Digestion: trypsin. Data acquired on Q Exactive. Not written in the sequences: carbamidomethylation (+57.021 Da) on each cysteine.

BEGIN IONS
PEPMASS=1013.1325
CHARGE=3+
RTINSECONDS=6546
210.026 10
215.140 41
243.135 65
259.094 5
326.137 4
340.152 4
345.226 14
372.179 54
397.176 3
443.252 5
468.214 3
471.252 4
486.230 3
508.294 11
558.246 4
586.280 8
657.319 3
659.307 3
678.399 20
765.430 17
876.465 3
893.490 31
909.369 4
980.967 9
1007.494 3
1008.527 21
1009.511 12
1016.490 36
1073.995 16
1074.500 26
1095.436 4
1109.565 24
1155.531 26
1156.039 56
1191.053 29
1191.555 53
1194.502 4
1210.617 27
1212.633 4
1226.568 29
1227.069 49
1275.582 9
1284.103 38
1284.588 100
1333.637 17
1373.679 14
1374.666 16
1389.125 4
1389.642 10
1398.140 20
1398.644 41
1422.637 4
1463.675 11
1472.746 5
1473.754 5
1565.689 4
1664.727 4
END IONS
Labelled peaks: {"243.135": "b2", "1156.039": "y20++ 13C", "372.179": "b3", "1191.555": "y21++ 13C", "1227.069": "y22++ 13C", "1398.644": "y25++ 13C", "215.140": "a2", "1284.103": "y23++", "1016.490": "y18++", "893.490": "y8", "1191.053": "y21++", "1226.568": "y22++", "1210.617": "y11", "1074.500": "y19++ 13C", "1155.531": "y20++", "1109.565": "y10", "1008.527": "y9", "678.399": "y6", "1398.140": "y25++", "1333.637": "y24++", "765.430": "y7", "1073.995": "y19++", "1373.679": "y12", "345.226": "y3", "508.294": "y4", "1389.642": "y25-NH3++", "1275.582": "y23-NH3++", "980.967": "y17++", "586.280": "b5", "443.252": "a4", "1473.754": "y13 13C", "259.094": "internal EE", "1472.746": "y13", "1389.125": "y25-H2O++", "1664.727": "b15", "471.252": "b4", "1007.494": "y18-H2O++", "657.319": "b6", "876.465": "y8-NH3"}
Candidate peptides:
1. LEEVDAAYDAGRCDVYTTDQSGLYGIR, probability 99%
Modifications: only the fixed ones
Elemental formula: C129H197N35O48S
Bonds covered: 19 of 26
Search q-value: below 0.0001
Observed mass: 3036.376 Da